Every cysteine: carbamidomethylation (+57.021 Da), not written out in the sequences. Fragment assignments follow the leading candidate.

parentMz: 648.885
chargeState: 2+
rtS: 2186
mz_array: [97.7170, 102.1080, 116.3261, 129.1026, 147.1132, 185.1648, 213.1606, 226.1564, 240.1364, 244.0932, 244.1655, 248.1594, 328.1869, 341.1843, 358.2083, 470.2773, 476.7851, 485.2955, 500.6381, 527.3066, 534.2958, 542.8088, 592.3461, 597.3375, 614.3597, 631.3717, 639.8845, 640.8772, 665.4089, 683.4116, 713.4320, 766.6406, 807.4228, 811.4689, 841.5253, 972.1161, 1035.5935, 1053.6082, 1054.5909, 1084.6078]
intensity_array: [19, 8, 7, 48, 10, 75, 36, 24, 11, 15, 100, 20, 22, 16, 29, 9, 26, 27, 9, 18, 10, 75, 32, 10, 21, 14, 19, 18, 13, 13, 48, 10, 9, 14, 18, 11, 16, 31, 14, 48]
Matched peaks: 129.1026 -> y1-H2O, 147.1132 -> y1, 185.1648 -> a2, 213.1606 -> b2, 226.1564 -> y2-H2O, 244.0932 -> internal DQ, 244.1655 -> y2, 328.1869 -> b3, 341.1843 -> y3-NH3, 358.2083 -> y3, 476.7851 -> y8-NH3(2+), 485.2955 -> y8(2+), 527.3066 -> b9(2+), 534.2958 -> y9-NH3(2+), 542.8088 -> y9(2+), 592.3461 -> y10(2+), 597.3375 -> y5-NH3, 614.3597 -> y5, 639.8845 -> p-H2O(2+), 683.4116 -> b6, 713.4320 -> y6, 811.4689 -> b7, 841.5253 -> y7, 1035.5935 -> b9-H2O, 1053.6082 -> b9, 1084.6078 -> y9
Match: LVDQKVQKNPK
Posterior probability: 0.99
Alternative assignments: none in contention
Elemental formula: C57H101N17O17
Calculated mass: 1295.7561 Da
Measured neutral mass: 1295.755 Da

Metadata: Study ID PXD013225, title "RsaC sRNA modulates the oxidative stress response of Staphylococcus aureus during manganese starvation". Derived from Staphylococcus aureus. Experimental condition: material: cytoplasmic proteins; method: label-free nanoLC-MS/MS. Proteins were cut into peptides with trypsin.